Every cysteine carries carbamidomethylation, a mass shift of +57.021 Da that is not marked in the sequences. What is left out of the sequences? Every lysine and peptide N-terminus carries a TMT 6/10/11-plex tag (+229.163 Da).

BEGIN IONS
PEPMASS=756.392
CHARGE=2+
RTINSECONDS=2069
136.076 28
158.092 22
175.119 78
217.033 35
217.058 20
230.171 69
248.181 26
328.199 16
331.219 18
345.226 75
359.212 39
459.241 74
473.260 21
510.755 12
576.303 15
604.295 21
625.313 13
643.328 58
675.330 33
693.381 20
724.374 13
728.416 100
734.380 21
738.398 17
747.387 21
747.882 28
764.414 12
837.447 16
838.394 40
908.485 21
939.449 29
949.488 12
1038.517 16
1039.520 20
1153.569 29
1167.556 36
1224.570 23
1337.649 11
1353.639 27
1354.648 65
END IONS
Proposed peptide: ENMAYTVEGIR, firm, 99%
Modifications: only the fixed ones; Molecular formula: C62[13C]4H107N16[15N]O21S; Theoretical neutral mass: 1510.7653 Da; Share of listed intensity explained: 58%; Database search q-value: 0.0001; From protein: Cytochrome b-c1 complex subunit 2, mitochondrial (Uqcrc2, P32551); Organism: Rattus norvegicus; Observed mass: 1510.769 Da; Stretches of unproven order: none
Ions assigned:
m/z 136.076: Y immonium
m/z 158.092: y1-NH3
m/z 175.119: y1
m/z 230.171: whole tag
m/z 328.199: y3-NH3
m/z 331.219: a1
m/z 345.226: y3
m/z 359.212: b1
m/z 473.260: b2
m/z 576.303: a3
m/z 604.295: b3
m/z 675.330: b4
m/z 747.387: parent-H2O^2
m/z 747.882: parent-NH3^2
m/z 837.447: y7
m/z 838.394: b5
m/z 908.485: y8
m/z 939.449: b6
m/z 1038.517: b7
m/z 1039.520: y9
m/z 1153.569: y10
m/z 1167.556: b8
m/z 1224.570: b9
m/z 1337.649: b10

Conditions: The sample was prepared from Rattus norvegicus. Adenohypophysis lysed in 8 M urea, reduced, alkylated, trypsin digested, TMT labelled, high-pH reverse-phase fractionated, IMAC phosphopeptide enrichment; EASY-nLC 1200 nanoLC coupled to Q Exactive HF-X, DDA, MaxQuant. Conditions of this sample: material: adenohypophysis; multiplexed conditions: negative control and GnRH (gonadorelin) treated. Proteins were cut into peptides with trypsin. For these spectra the fragmentation method was HCD.